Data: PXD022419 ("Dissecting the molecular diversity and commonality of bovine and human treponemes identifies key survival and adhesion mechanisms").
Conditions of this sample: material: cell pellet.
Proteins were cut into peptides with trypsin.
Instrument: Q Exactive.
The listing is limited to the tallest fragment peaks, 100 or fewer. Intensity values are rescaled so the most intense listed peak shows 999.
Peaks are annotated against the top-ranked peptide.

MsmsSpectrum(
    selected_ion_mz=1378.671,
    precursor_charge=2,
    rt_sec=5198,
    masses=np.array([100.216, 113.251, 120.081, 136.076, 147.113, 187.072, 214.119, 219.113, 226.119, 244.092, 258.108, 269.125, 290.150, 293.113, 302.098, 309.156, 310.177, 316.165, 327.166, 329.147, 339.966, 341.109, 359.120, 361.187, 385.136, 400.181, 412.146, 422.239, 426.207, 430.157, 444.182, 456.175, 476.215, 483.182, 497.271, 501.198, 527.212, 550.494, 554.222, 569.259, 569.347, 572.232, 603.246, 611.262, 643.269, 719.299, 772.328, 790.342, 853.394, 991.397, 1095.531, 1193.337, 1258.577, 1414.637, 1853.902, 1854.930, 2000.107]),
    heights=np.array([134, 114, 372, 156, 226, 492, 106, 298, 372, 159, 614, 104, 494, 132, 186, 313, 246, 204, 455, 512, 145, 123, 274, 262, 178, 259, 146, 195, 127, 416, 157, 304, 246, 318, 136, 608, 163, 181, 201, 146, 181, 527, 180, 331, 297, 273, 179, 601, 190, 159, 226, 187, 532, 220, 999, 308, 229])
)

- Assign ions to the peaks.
  - 147.11: y1+
- 310.18: y2+
- 611.26: y5+
- 853.39: y7+
- 1095.53: y9+
- 1258.58: y10+
- 1853.90: y16+
- 244.09: b3+
- 359.12: b4+
- 430.16: b5+
- 501.20: b6+
- 572.23: b7+
- 719.30: b8+
- 790.34: b9+
- 341.11: b4-H2O+
- 412.15: b5-H2O+
- 483.18: b6-H2O+
- 554.22: b7-H2O+
- 772.33: b9-H2O+
- 187.07: internal DA
- 214.12: internal AAA
- 219.11: internal AF
- 226.12: internal PQ
- 258.11: internal ADA
- 290.15: internal AAF
- 293.11: internal YE
- 302.10: internal DAD
- 309.16: internal PQT-H2O
- 327.17: internal PQT
- 329.15: internal ADAA
- 361.19: internal AAAF
- 497.27: internal PQTIG
- 120.08: Imm-F
- 136.08: Imm-Y

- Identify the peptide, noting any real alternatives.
  - GDADAAAFAIPQTIGVYELLEGEDYK (99%)

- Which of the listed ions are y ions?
  y1, y2, y5, y7, y9, y10 and y16.

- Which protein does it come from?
  Phosphate/phosphite/phosphonate ABC transporter, periplasmic binding protein (HMPREF9195_00024, A0AA87TFY4, Treponema medium), residues 223 to 248.